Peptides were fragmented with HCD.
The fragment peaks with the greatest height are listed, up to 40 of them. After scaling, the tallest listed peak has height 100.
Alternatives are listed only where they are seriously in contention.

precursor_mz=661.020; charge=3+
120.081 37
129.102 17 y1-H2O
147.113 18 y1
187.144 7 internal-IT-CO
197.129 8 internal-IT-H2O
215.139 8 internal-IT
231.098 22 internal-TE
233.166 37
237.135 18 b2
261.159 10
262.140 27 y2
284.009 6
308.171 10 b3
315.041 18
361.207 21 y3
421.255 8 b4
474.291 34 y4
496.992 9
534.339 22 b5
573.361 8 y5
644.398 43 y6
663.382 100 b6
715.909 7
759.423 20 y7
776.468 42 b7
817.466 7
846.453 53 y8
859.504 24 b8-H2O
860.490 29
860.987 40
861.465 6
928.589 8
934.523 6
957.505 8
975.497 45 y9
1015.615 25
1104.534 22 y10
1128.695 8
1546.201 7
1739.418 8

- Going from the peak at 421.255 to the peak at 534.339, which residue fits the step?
  The difference is 113.084, which corresponds to leucine or isoleucine (L/I), residue mass 113.084.

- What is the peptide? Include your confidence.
  VHALLEITEESDAVLVDK
Certainty: 0.99

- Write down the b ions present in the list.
  b2, b3, b4, b5, b6 and b7.

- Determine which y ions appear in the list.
  y1, y2, y3, y4, y5, y6, y7, y8, y9 and y10.